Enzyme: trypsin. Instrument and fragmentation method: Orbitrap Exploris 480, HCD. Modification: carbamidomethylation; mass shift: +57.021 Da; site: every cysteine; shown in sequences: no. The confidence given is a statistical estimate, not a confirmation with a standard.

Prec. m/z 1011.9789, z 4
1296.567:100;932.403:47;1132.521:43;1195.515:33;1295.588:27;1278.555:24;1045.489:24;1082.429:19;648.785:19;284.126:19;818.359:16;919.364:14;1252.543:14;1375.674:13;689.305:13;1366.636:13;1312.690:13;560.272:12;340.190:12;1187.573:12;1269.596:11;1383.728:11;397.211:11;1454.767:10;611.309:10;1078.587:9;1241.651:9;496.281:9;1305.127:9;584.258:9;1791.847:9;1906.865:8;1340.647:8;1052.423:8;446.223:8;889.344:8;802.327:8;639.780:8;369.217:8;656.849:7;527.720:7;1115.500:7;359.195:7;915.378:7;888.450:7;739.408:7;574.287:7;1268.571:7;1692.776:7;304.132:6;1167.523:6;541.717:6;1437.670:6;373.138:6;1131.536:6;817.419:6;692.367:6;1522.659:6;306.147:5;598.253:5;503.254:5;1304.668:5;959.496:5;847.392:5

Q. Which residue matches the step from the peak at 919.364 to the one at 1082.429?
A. The separation is 163.065, consistent with tyrosine (Y) at residue mass 163.063.

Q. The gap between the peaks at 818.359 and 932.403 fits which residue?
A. Delta = 114.044; match: asparagine (N) (residue mass 114.043).

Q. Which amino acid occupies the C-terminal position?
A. K, that is, lysine.

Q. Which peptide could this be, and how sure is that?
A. MSGEQRDDYLTPEGLVDKPELYAAAYSLNEENSDPK
Est. probability: 0.99

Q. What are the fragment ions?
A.
284.126: int(PEG)
306.147: int(YAA)
340.190: int(PEL)
359.195: y3+
373.138: int(NEE)
397.211: int(PEGL)
496.281: int(PEGLV)
503.254: int(PELY)
541.717: b9++
560.272: y5+
611.309: int(PEGLVD)
639.780: b11-H2O++
648.785: b11++
689.305: b6+
818.359: y7+
915.378: y8-NH3+
919.364: b8+
932.403: y8+
1045.489: y9+
1082.429: b9+
1115.500: y10-NH3+
1132.521: y10+
1167.523: a10+
1187.573: b21++
1195.515: b10+
1268.571: a11+
1278.555: b11-H2O+
1295.588: y11+
1296.567: b11+
1375.674: b25++
1437.670: y13+
1522.659: b13+
1692.776: b15+
1791.847: b16+
1906.865: b17+